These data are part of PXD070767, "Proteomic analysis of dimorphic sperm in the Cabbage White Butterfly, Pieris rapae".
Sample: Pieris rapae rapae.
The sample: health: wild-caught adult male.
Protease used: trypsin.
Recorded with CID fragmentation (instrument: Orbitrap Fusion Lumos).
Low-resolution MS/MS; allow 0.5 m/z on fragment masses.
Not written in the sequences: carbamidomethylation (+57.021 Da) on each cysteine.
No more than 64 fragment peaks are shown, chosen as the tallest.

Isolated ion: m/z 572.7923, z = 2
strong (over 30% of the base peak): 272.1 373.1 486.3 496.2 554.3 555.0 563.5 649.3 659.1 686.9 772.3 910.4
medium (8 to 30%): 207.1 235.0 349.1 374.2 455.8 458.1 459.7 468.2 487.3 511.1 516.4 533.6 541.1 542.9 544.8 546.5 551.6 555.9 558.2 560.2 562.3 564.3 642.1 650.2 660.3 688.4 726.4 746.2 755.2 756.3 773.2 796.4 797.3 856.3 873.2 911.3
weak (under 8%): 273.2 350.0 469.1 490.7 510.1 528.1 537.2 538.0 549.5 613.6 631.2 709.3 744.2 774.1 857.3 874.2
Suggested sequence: AYNFYITPR
How sure: 99%
Molecular formula: C55H77N13O14; Calculated mass: 1143.5713 Da; Matched intensity: 62%; Cleavages seen: 7 of 8
Matched peaks:
272.1 y2
373.1 y3
486.3 y4
649.3 y5
796.4 y6
910.4 y7
455.8 y7++
537.2 y8++
235.0 b2
349.1 b3
496.2 b4
659.1 b5
772.3 b6
873.2 b7
642.1 b5-NH3
755.2 b6-NH3
856.3 b7-NH3
207.1 a2
563.5 p-H2O++
374.2 y3 isotope
487.3 y4 isotope
650.2 y5 isotope
660.3 b5 isotope
756.3 b6-NH3 isotope
773.2 b6 isotope
797.3 y6 isotope
857.3 b7-NH3 isotope
874.2 b7 isotope
911.3 y7 isotope